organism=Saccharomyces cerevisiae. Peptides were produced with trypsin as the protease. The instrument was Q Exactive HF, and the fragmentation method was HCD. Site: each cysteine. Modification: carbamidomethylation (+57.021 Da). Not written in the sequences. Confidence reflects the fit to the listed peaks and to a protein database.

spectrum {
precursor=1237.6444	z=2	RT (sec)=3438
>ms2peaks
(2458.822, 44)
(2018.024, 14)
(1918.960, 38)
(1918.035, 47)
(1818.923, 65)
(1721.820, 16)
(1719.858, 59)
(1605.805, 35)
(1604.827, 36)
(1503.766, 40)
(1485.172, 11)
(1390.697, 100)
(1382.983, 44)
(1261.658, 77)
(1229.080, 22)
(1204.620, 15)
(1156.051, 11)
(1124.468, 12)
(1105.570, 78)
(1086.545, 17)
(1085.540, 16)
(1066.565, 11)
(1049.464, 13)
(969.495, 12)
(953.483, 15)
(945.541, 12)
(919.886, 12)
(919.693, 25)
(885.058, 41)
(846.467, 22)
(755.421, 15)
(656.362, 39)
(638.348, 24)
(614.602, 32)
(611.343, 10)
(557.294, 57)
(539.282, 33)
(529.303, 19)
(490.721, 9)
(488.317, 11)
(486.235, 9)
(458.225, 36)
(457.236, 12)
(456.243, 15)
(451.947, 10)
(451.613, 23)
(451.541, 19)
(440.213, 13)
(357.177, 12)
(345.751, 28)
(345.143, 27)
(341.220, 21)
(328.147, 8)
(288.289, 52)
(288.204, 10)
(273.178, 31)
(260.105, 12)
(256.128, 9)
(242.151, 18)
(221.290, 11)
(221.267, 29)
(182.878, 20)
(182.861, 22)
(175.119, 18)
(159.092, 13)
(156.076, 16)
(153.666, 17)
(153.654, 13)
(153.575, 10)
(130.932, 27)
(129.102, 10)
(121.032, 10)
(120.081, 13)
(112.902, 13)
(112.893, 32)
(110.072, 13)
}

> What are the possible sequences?
TDGALVVVDTIEGVCVQTETVLR (99%)

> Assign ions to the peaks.
175.119 (y1), 242.151 (internal GAL), 260.105 (internal VC), 288.204 (y2), 341.220 (internal GALV), 345.143 (b4), 357.177 (internal DGAL), 440.213 (b5-H2O), 458.225 (b5), 488.317 (y4), 539.282 (b6-H2O), 557.294 (b6), 638.348 (b7-H2O), 656.362 (b7), 755.421 (b8), 846.467 (y7), 945.541 (y8), 953.483 (b10-H2O), 1066.565 (b11-H2O), 1105.570 (y9), 1204.620 (y10), 1261.658 (y11), 1390.697 (y12), 1503.766 (y13), 1604.827 (y14), 1719.858 (y15), 1818.923 (y16)